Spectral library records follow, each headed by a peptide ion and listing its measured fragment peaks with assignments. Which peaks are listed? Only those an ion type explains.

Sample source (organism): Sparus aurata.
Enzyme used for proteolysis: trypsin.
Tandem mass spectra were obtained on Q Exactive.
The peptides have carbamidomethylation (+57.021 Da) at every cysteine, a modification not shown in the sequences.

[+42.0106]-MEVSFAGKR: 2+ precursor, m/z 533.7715
(102.0554 70.3) E immonium
(104.0533 34.0) M immonium
(146.0633 68.7) a1+
(174.0583 100.0) b1+
(175.1187 42.4) y1+
(303.1004 37.3) b2+
(431.2716 61.2) y4+
(578.3398 28.4) y5+
(665.3710 98.0) y6+
ID confidence: near certain, 99%

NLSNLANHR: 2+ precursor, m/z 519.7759
(86.0971 94.8) L/I immonium
(87.0559 8.0) a1+
(110.0716 5.9) H immonium
(175.1190 18.8) y1+
(200.1394 100.0) a2+
(202.0819 5.3) internal-SN
(211.1077 8.4) b2-NH3+
(228.1343 30.9) b2+
(312.1774 5.9) y2+
(315.1664 8.4) b3+
(406.2119 6.4) y7++
(426.2204 10.2) y3+
(497.2576 25.9) y4+
(610.3426 10.4) y5+
(724.3848 13.2) y6+
(811.4159 33.2) y7+
ID confidence: near certain, 99%